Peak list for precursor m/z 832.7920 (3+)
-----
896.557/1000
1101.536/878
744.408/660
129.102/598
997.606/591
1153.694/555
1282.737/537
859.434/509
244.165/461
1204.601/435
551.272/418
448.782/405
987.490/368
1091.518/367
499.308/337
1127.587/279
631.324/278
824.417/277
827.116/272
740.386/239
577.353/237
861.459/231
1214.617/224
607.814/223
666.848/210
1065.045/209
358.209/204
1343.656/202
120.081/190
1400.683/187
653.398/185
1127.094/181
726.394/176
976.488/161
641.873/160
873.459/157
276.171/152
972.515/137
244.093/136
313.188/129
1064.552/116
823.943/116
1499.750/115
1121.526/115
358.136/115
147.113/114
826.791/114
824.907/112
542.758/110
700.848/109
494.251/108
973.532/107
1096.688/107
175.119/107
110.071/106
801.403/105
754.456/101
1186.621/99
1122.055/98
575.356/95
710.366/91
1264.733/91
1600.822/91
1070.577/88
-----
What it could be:
* ERMTLIDQNIEGVTPSKLINPK | 0.99
Mods: none
Molecular formula: C108H186N30O35S
Theoretical neutral mass: 2495.3418 Da
Intensity explained: 72%
Cleavages seen: 13 of 21
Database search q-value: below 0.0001
Taxon: Akkermansia muciniphila
Precursor neutral mass: 2495.354 Da
Residues the ladder does not order: E1-L5, P15-I19
Fragment ions:
896.557  y8
1101.536  b9
744.408  b6
129.102  y1-H2O
997.606  y9
1153.694  y11
1282.737  y12
859.434  b7
244.165  y2
551.272  b9++
448.782  y8++
987.490  b8
499.308  y9++
1127.587  b20++ isotope
631.324  b5
827.116  p-NH3+++
577.353  y11++
1214.617  b10
607.814  b10++
358.209  y3
1343.656  b11
1400.683  b12
653.398  internal PSKLIN
1127.094  b20++
726.394  b6-H2O
641.873  y12++
244.093  internal DQ
313.188  internal PSK
1499.750  b13
358.136  internal DQN
147.113  y1
826.791  p-H2O+++
542.758  b9-NH3++
700.848  b12++
494.251  b8++
1186.621  a10
1264.733  y12-H2O

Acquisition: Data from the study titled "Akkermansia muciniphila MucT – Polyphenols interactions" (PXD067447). Origin (species): Akkermansia muciniphila ATCC BAA-835. Sample conditions: strain: MucT (ATCC BAA-835); material: cells; medium: basal medium; treatment: vehicle control; time: 21 h. For digestion, trypsin was used. For these measurements the instrument was Orbitrap Exploris 480 and fragmentation was done by HCD.